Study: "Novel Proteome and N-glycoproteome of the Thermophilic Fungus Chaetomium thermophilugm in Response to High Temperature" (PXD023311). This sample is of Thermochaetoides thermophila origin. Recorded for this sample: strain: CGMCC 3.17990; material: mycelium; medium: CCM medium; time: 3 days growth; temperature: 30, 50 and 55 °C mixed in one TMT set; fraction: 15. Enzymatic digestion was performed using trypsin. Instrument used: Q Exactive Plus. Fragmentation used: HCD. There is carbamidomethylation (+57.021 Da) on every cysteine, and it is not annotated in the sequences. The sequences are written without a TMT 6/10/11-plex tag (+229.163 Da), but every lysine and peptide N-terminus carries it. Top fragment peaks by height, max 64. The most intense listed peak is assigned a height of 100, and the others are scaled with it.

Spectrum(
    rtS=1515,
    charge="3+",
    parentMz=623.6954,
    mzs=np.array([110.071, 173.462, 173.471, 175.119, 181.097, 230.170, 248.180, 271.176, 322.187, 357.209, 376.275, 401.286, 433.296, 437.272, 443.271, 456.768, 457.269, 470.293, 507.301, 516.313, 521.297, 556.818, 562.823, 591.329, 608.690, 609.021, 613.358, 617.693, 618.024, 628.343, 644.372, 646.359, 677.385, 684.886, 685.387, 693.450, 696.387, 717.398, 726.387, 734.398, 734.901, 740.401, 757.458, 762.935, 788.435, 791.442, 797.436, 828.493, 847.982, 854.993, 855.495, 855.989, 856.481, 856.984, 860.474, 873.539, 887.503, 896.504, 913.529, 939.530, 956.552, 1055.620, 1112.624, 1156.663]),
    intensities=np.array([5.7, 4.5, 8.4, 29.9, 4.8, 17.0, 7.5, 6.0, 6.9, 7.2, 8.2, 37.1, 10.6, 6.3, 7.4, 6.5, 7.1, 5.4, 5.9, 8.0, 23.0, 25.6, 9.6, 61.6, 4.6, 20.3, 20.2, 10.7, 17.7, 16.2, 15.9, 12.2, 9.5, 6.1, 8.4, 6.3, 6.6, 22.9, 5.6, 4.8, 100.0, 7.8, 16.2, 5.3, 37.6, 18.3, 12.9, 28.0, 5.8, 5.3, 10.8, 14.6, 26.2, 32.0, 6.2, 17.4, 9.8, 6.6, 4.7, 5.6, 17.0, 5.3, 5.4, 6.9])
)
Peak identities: y1 (175.119) | y3 (401.286) | y4 (516.313) | y5 (644.372) | y6 (757.458) | y7 (828.493) | y8 (956.552) | y9 (1055.620) | y10 (1156.663) | b4++ (357.209) | b6 (913.529) | b6++ (457.269) | b7++ (521.297) | b8 (1112.624) | b8++ (556.818) | b9++ (613.358) | b10++ (677.385) | b11++ (734.901) | b12++ (791.442) | b13++ (847.982) | y2-NH3 (271.176) | y8-NH3 (939.530) | b2-NH3 (470.293) | b4-NH3 (696.387) | b5-NH3 (797.436) | b6-NH3 (896.504) | b11-NH3++ (726.387) | p-H2O+++ (617.693) | p-NH3+++ (618.024) | cleaved tag (230.170)
ID: TRPETVQALQDLIR 0.99
Modified residues: only the fixed ones
Formula: C78[13C]4H142N23[15N]O25
Calculated mass: 1868.0683 Da
Intensity explained: 53%
Bond coverage: 10 of 13
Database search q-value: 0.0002
Source protein: Putative GTPase-activating protein (CTHT_0014700, G0S1T0)
Protein's organism: Chaetomium thermophilum
Measured neutral mass: 1868.064 Da